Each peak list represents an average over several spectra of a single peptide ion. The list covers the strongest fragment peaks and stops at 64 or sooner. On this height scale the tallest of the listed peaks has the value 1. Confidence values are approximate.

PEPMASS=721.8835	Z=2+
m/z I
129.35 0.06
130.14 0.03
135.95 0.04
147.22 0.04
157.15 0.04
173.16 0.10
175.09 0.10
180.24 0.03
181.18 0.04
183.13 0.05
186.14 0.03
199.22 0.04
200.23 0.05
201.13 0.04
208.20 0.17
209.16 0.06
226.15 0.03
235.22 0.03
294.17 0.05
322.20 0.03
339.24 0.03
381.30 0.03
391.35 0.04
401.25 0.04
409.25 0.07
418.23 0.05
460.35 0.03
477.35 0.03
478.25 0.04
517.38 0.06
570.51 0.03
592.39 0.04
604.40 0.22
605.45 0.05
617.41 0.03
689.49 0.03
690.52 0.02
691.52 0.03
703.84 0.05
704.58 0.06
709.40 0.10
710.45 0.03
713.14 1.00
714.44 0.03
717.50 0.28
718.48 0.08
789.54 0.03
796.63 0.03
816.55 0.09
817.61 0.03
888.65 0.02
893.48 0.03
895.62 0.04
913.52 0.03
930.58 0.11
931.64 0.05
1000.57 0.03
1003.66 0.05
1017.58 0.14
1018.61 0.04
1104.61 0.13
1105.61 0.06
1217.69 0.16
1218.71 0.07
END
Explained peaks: 175.09 -> y1 | 418.23 -> y3 | 517.38 -> y4 | 604.40 -> y5 | 717.50 -> y6 | 816.55 -> y7 | 930.58 -> y8 | 1017.58 -> y9 | 1104.61 -> y10 | 1217.69 -> y11 | 226.15 -> b2 | 339.24 -> b3 | 157.15 -> y1-H2O | 401.25 -> y3-NH3 | 913.52 -> y8-NH3 | 1000.57 -> y9-NH3 | 208.20 -> b2-H2O | 322.20 -> b3-NH3 | 409.25 -> b4-NH3 | 709.40 -> b7-NH3 | 713.14 -> prec-H2O^2 | 605.45 -> y5+i | 710.45 -> b7-NH3+i | 718.48 -> y6+i | 817.61 -> y7+i | 931.64 -> y8+i | 1018.61 -> y9+i | 1105.61 -> y10+i | 1218.71 -> y11+i
Shortlist: {"QPLSSNVLSVNER": 0.99}
PTMs: none; Formula: C60H103N19O22; Share of listed intensity explained: 71%

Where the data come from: The sample analysed here came from Zea mays. Fragmented using HCD. Fragment m/z values are accurate only to about 0.5.